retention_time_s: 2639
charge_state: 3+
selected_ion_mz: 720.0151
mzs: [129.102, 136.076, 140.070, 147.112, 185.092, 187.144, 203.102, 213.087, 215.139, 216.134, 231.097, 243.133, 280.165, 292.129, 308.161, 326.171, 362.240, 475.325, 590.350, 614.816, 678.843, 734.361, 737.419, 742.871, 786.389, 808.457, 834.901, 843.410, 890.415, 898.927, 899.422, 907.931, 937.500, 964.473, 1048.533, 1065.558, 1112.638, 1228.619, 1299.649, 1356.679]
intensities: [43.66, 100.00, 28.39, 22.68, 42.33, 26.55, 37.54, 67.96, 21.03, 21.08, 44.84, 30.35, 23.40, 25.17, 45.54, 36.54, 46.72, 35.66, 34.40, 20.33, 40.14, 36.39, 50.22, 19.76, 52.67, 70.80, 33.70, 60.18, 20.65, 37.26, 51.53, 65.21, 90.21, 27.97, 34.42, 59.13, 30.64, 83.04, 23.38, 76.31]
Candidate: Q(+0.98)TIENSQGAYQEAFDISKK
How sure: 0.99
Chemical formula: C93H144N24O35
Mass error: +0.4 ppm
Explained intensity: 89%
Bond coverage: 16 of 18
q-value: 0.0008
Protein: 14-3-3 protein theta (Ywhaq, P68254)
Protein positions: 140-158
Assignments: 147.112 = y1, 362.240 = y3, 475.325 = y4, 590.350 = y5, 737.419 = y6, 808.457 = y7, 937.500 = y8, 1065.558 = y9, 1228.619 = y10, 614.816 = y10++, 1299.649 = y11, 1356.679 = y12, 678.843 = y12++, 742.871 = y13++, 786.389 = y14++, 843.410 = y15++, 907.931 = y16++, 964.473 = y17++, 231.097 = b2, 129.102 = y1-H2O, 1048.533 = y9-NH3, 734.361 = y13-NH3++, 834.901 = y15-NH3++, 898.927 = y16-H2O++, 899.422 = y16-NH3++, 213.087 = b2-H2O, 326.171 = b3-H2O, 203.102 = a2, 187.144 = internal-TI-CO, 215.139 = internal-TI, 216.134 = internal-SK, 243.133 = internal-IE, 292.129 = internal-YQ, 136.076 = Y immonium

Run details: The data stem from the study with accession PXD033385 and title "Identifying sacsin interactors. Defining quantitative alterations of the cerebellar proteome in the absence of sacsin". The study covers Homo sapiens and Mus musculus. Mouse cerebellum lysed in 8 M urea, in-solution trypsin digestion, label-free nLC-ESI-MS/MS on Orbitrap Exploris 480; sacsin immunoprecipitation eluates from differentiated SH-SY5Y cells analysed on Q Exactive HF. Experimental condition: strain: C57BL/6; material: cerebellum; genotype: Sacs knockout; extract: whole tissue lysate (8 M urea); method: Orbitrap Exploris 480. Digestion of the proteins employed trypsin. These are HCD spectra.